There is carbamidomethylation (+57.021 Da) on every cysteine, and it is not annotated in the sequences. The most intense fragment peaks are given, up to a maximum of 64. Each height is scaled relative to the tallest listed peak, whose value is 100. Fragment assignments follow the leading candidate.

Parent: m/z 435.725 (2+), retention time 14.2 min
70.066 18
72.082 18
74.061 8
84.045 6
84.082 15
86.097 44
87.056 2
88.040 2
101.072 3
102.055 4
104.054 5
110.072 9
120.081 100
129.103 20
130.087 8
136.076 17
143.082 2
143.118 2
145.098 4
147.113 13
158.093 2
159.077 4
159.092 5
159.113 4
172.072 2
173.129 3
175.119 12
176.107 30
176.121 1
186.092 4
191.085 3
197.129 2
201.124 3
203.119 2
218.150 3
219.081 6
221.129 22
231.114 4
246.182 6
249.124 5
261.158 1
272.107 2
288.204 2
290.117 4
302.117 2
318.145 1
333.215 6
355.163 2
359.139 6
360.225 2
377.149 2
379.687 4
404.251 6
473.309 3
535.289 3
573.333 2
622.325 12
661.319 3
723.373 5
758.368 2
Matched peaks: y1+ 147.113; y2+ 246.182; y3+ 333.215; y4+ 404.251; y5+ 535.289; y6+ 622.325; y7+ 723.373; b2+ 249.124; y1-H2O+ 129.103; y1-NH3+ 130.087; b2-H2O+ 231.114; b3-H2O+ 318.145; a2+ 221.129; internal-AS 159.077; internal-SM-CO 191.085; internal-SM 219.081; internal-SMA-H2O 272.107; internal-SMA 290.117; internal-SMAS 377.149; Imm-V 72.082; Imm-T 74.061; Imm-K-NH3 84.082; Imm-M 104.054; Imm-F 120.081
Plausible peptides: {"FTSMASVK": "near certain"}
Theoretical neutral mass: 869.4317 Da
Intensity explained: 56%
Cleavages seen: 7 of 7
Organism: Mus musculus
Observed mass: 869.435 Da
Order taken from the database: none

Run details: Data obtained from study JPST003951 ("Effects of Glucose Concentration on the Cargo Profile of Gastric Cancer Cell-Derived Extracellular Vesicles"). The specimen is from Mus musculus. Experimental condition: strain: GAN-KP gastric cancer cells; material: extracellular vesicles from conditioned medium. Digestion of the proteins employed trypsin. The mass spectrometer was Q Exactive.